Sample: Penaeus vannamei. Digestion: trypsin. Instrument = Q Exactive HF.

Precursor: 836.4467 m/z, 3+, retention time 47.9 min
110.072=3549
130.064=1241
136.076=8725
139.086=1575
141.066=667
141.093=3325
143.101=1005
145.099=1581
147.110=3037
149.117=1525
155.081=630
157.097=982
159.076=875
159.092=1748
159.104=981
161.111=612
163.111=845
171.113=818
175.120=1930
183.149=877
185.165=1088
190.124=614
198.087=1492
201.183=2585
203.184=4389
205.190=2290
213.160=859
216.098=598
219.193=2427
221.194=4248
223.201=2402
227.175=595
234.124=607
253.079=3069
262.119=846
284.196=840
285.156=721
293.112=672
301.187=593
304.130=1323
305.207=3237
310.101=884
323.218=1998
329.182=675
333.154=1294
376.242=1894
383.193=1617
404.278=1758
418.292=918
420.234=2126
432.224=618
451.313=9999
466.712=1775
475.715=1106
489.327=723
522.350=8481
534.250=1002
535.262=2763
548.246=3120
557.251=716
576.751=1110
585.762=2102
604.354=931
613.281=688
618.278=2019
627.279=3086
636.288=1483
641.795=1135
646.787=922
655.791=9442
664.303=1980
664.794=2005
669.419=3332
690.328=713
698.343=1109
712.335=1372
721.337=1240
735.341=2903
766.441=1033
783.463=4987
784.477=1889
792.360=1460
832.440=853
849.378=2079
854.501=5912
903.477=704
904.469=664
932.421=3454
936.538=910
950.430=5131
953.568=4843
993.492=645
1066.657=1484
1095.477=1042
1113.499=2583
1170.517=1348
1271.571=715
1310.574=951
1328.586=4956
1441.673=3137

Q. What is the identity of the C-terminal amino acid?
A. Lysine [K].

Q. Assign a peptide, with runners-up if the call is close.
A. (+304.21)-DN(+0.98)EAGGTYGTGLIVANFAK(+304.21) (confident)

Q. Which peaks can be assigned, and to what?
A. 451.31: y1 +K(+304.21), 522.35: y2 +A, 669.42: y3 +F, 783.46: y4 +N, 854.50: y5 +A, 953.57: y6 +V, 1066.66: y7 +I, 420.23: b1 +(+304.21)-D, 535.26: b2 +N(+0.98), 664.30: b3 +E, 735.34: b4 +A, 792.36: b5 +G, 849.38: b6 +G, 950.43: b7 +T, 1113.50: b8 +Y, 1170.52: b9 +G, 1271.57: b10 +T, 1328.59: b11 +G, 1441.67: b12 +L, 766.44: y4-NH3, 936.54: y6-NH3, 932.42: b7-H2O, 1095.48: b8-H2O, 1310.57: b11-H2O, 141.07: internal GT-H2O, 159.08: internal GT, 171.11: internal GL, 185.17: internal IV-CO, 198.09: internal GGT-H2O, 213.16: internal IV, 216.10: internal GGT, 227.18: internal LI, 234.12: internal NF-CO, 262.12: internal NF, 284.20: internal GLI, 285.16: internal VAN, 329.18: internal GTGL, 333.15: internal ANF, 432.22: internal VANF, 136.08: immonium Y

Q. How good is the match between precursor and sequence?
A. The m/z calculates to 836.4461, so the error is +0.7 ppm.

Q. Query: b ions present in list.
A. b1, b2, b3, b4, b5, b6, b7, b8, b9, b10, b11 and b12.

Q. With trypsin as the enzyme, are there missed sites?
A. None.